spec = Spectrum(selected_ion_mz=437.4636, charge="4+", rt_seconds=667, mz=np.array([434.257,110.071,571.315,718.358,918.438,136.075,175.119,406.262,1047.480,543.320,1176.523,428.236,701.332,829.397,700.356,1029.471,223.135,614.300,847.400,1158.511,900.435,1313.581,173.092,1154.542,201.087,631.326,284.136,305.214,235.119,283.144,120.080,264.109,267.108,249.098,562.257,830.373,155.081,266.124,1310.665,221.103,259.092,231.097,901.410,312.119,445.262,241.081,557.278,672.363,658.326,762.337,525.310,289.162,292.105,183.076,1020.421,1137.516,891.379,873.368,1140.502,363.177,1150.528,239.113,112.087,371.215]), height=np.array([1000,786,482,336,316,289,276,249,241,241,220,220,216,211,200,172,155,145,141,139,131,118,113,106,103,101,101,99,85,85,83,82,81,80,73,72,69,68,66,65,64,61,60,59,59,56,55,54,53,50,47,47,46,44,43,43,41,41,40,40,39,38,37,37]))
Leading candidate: [TMTpro]-EHEEAESGEGGRR (prob. 99%)
PTMs: a TMTpro tag on the N-terminus; Backbone bonds with an ion: 9 of 12; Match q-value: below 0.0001
Peak annotations: 110.071 = Imm-H; 112.087 = Imm-R-NH3; 173.092 = internal EA-CO; 175.119 = y1; 183.076 = internal EA-H2O; 201.087 = internal EA; 223.135 = y4++; 231.097 = internal EE-CO; 239.113 = internal HE-CO; 241.081 = internal EE-H2O; 249.098 = internal HE-H2O; 259.092 = internal EE; 267.108 = internal HE; 305.214 = tag ion; 371.215 = y3-NH3; 406.262 = a1; 428.236 = y4-NH3; 434.257 = b1; 445.262 = y4; 543.320 = a2; 557.278 = y5-NH3; 571.315 = b2; 614.300 = y6-NH3; 631.326 = y6; 672.363 = a3; 700.356 = b3; 701.332 = y7-NH3; 718.358 = y7; 829.397 = b4; 830.373 = y8-NH3; 847.400 = y8; 900.435 = b5; 901.410 = y9-NH3; 918.438 = y9; 1029.471 = b6; 1047.480 = y10; 1158.511 = y11-H2O; 1176.523 = y11; 1313.581 = y12

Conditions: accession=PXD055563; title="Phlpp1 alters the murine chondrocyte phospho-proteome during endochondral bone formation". The biological source of the sample is Mus musculus. Sample details: material: chondrocytes; extract: total protein (unenriched); fraction: 09. For digestion, trypsin was used. MS instrument: Orbitrap Fusion Lumos.